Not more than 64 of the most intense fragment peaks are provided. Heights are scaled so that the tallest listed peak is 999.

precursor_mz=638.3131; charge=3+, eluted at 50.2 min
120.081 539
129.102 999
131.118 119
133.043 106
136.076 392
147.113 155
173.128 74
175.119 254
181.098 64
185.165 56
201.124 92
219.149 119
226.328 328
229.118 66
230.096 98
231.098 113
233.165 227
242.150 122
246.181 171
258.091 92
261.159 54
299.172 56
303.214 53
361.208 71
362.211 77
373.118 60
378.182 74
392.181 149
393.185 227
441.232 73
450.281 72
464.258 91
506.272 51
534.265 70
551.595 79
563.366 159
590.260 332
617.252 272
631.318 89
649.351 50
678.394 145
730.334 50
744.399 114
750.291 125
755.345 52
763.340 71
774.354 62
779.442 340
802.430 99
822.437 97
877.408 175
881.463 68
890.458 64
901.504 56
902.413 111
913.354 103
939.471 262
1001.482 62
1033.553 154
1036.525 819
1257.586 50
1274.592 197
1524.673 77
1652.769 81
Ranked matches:
1. FLKGDGSGDPC[+57.0215]TDLFKR - very strong, 99%
Modified residues: carbamidomethylation on C11; Precursor error: +1.3 ppm; Taxon: Rattus norvegicus; Observed mass: 1911.917 Da
Annotation:
120.08	immonium F
133.04	immonium C(cam)
175.12	y1
233.17	a2
261.16	b2
303.21	y2
373.12	internal DPC[+57.0215]
450.28	y3
551.60	y15³⁺
563.37	y4
678.39	y5
779.44	y6
877.41	b9
939.47	y7
1036.53	y8
1524.67	y14
1652.77	y15
Likely also present: FVFHNEQVYC[+57.0215]PDC[+57.0215]AK/3 at m/z 638.62, with y1 147.11, y3 378.18, y5 590.26, y6 750.29, b6 774.35, b7 902.41, y7 913.35, b8 1001.48

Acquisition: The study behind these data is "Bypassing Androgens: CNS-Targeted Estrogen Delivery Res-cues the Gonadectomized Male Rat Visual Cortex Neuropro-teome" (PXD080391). Biological source: Rattus norvegicus. Conditions of this sample: strain: Brown Norway; material: visual cortex. enzyme=trypsin. The spectra were recorded on Orbitrap Exploris 480.